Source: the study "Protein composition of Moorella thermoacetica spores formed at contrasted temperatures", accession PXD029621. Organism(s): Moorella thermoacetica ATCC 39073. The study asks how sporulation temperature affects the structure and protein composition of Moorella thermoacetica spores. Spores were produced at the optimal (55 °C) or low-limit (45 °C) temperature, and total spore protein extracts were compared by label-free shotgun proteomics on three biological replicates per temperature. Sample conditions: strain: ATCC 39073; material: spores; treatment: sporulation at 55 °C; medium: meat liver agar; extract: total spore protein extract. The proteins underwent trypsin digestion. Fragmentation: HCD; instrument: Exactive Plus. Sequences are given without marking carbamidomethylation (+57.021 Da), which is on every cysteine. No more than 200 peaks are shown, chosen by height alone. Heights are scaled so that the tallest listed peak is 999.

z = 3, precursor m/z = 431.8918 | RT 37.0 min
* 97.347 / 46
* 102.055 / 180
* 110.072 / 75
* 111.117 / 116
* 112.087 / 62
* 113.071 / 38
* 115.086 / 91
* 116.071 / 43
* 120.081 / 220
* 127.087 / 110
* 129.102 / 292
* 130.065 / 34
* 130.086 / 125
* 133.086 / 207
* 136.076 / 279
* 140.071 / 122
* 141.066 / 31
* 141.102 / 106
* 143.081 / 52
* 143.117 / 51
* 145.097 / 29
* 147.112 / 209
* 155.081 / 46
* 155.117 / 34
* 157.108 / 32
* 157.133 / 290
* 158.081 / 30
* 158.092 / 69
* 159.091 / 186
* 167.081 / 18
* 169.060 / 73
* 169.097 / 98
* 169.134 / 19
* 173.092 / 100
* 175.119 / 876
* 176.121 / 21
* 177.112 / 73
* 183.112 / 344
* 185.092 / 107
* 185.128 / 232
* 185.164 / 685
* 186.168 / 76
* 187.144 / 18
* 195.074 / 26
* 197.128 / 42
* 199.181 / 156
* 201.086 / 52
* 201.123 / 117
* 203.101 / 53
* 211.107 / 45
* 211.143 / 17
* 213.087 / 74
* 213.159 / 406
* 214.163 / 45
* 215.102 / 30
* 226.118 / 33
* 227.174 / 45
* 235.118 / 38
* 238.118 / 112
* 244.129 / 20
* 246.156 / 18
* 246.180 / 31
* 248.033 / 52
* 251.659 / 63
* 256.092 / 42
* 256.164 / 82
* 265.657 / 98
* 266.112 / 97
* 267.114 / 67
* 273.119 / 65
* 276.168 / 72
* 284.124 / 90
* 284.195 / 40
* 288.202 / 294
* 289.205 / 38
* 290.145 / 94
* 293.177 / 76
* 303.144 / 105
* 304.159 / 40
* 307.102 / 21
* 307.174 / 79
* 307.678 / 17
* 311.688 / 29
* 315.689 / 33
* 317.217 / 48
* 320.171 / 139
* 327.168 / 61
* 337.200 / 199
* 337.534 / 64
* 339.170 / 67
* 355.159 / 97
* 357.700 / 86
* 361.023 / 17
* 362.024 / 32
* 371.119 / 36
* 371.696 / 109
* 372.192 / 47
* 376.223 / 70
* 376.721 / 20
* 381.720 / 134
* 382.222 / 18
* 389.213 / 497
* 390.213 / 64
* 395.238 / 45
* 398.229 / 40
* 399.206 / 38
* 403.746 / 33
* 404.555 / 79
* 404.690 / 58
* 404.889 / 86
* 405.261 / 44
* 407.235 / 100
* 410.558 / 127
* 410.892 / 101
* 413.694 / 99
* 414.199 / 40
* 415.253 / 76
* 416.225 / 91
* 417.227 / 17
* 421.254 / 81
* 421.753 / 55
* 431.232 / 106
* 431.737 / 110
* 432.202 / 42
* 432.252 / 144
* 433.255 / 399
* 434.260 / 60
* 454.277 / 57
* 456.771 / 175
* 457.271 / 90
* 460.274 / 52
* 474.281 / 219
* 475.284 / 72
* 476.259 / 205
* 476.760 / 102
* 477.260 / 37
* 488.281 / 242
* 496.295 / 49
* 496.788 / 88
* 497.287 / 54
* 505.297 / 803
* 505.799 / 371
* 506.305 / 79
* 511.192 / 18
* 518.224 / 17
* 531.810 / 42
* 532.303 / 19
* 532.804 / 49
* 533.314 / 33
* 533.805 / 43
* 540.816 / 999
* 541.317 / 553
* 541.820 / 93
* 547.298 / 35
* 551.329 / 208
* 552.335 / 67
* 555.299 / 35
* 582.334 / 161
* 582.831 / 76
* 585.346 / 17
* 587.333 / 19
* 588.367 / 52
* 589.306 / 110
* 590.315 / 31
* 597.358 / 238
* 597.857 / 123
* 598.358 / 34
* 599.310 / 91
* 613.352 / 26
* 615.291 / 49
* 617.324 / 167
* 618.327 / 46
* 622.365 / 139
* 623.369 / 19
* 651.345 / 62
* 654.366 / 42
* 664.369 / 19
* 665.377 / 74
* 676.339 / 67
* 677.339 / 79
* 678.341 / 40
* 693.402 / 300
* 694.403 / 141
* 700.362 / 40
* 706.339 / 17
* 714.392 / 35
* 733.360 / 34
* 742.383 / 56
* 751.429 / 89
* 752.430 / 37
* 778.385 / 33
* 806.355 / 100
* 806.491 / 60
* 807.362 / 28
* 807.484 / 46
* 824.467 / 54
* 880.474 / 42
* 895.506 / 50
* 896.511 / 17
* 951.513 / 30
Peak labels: 102.055 -> Imm-E, 112.087 -> Imm-R-NH3, 136.076 -> Imm-Y, 157.108 -> y(1)-H2O, 158.092 -> y(1)-NH3, 175.119 -> y(1), 176.121 -> y(1) 13C, 265.657 -> b(4)^2, 273.119 -> y(2)-NH3, 290.145 -> y(2), 303.144 -> b(2)-NH3, 320.171 -> b(2), 389.213 -> y(3), 390.213 -> y(3) 13C, 405.261 -> a(3), 410.558 -> precursor-CH4SO^3, 410.892 -> precursor-CH4SO^3 13C, 416.225 -> b(3)-NH3, 417.227 -> b(3)-NH3 13C, 488.281 -> y(4), 599.310 -> y(5)-H2O, 617.324 -> y(5), 618.327 -> y(5) 13C, 677.339 -> b(5), 678.341 -> b(5) 13C, 700.362 -> y(6)-CH4SO, 742.383 -> b(6)-CH4SO
Shortlist:
1. YRLPM(ox)EVVDR	0.99
Chemical formula: C56H92N16O17S
Mass error: -0.9 ppm
Share of listed intensity explained: 18%
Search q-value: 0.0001
Precursor neutral mass: 1292.654 Da
Residues the ladder does not order: Y1-R2, L3-P4